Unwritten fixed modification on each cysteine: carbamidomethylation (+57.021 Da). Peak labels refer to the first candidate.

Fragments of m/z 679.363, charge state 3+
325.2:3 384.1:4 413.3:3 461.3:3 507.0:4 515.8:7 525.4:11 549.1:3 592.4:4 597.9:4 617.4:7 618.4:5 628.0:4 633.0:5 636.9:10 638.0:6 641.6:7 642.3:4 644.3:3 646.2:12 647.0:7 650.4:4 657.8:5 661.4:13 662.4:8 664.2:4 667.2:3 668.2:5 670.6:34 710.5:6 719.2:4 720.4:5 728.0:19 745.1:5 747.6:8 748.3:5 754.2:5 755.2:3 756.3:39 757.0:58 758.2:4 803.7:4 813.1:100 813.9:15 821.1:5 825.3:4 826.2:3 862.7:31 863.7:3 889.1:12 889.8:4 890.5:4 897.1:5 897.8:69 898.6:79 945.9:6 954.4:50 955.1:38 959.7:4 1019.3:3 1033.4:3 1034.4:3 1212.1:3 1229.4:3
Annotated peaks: 525.4 b5, 617.4 y5, 636.9 y18+++, 646.2 y12++, 710.5 b14++, 728.0 y13++, 747.6 y14-H2O++, 756.3 y14++, 813.1 y15++, 825.3 y7, 826.2 y7 isotope, 862.7 y16++, 889.1 y17-H2O++, 897.8 y17++, 954.4 y18++
Top candidate: KIAVIGYGSQGHAHSQNLR [very strong, 99%]
Chemical formula: C88H142N30O26 | Theoretical neutral mass: 2035.0712 Da | Protein match: Ketol-acid reductoisomerase (NADP(+)) (ilvC, A0A2T5IKW6) | Residues: 19-37 | Neutral mass: 2035.067 Da | Order not shown by the fragments: G8-H12, A13-H14, S15-R19

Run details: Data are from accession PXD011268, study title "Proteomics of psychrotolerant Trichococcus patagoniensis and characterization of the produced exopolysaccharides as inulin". Sampled organism(s): Trichococcus patagoniensis. Sample conditions: strain: DSM 18806T; material: cells; treatment: growth at 30 °C; extract: French press lysate, in-gel tryptic digest; fraction: gel slice b. Peptides were generated by digestion with trypsin. Mass spectrometer LTQ Orbitrap, fragmentation CID. Expect fragment mass errors of up to 0.5 m/z.